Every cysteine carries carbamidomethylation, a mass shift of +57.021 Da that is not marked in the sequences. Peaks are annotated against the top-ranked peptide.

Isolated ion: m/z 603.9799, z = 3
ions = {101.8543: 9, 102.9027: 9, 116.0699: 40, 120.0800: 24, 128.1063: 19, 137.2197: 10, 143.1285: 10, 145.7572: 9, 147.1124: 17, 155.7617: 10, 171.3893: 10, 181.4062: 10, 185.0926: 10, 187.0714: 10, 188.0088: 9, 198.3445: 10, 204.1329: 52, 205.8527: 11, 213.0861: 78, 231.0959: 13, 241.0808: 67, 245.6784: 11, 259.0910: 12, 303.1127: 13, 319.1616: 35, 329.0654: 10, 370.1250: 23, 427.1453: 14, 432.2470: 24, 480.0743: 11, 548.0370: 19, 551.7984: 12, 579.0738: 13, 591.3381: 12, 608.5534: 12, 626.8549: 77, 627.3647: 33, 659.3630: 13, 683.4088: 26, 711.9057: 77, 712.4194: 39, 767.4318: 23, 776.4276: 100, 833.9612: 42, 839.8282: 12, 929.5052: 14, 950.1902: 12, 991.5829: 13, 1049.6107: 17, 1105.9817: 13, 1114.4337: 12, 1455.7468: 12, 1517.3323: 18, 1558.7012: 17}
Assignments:
147.11: y1 +K
204.13: y2 +G
319.16: y3 +D
432.25: y4 +I
591.34: y10^2
626.85: y11^2 +A
683.41: y12^2 +I
711.91: y13^2 +G
776.43: y14^2 +E
259.09: b2 +[+42.0106]-TD
767.43: y14-H2O^2
241.08: b2-H2O
370.13: b3-H2O
427.15: b4-H2O
116.07: a1
231.10: a2
187.07: internal EG
120.08: imm F
Best match: [+42.0106]-TDEGIAYRGLFIIDGK
Match confidence: confident
Calculated mass: 1808.9309 Da | Error: -7.2 ppm | Matched intensity: 53% | Bonds covered: 9 of 15 | Source protein: Peroxiredoxin-2 (PRDX2, P32119) | Protein positions: 120-135 | Observed mass: 1808.918 Da | Residues the ladder does not order: T1-D2, Y7-I12

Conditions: Sample source (organism): Homo sapiens. Proteins were digested with trypsin. The technique used to fragment the peptides was HCD.